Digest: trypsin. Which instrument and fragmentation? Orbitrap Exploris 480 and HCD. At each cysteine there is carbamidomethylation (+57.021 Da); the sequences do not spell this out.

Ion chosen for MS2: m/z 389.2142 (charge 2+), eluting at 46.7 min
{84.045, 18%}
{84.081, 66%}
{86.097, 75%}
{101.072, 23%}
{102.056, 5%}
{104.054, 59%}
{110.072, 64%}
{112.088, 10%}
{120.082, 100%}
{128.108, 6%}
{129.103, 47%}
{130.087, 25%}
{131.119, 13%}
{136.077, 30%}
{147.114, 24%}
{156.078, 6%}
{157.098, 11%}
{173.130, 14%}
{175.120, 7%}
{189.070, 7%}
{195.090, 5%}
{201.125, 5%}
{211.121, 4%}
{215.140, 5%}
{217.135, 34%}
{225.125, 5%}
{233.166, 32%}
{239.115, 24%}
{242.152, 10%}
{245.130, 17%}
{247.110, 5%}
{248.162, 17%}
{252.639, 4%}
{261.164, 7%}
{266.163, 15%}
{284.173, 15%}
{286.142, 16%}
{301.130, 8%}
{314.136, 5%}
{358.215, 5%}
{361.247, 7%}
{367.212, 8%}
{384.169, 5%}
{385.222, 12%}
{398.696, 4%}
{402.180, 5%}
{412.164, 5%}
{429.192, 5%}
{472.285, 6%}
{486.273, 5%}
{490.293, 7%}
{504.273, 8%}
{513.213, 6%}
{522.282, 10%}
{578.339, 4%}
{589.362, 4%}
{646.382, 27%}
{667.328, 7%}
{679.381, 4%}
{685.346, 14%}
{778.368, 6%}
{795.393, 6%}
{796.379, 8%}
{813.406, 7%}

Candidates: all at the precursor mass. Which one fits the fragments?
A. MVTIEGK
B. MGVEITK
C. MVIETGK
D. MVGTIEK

Option B, MGVEITK. Totals of matched b and y ions: 2 for A, 7 for B, 2 for C and 3 for D.

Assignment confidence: very strong
Annotated peaks: {"147.11": "y1", "248.16": "y2", "361.25": "y3", "490.29": "y4", "589.36": "y5", "646.38": "y6", "189.07": "b2", "129.10": "y1-18", "130.09": "y1-17", "472.29": "y4-18", "286.14": "internal-GVE", "84.05": "imm(E-18)", "84.08": "imm(K-17)", "86.10": "imm(L/I)", "102.06": "imm(E)", "104.05": "imm(M)"}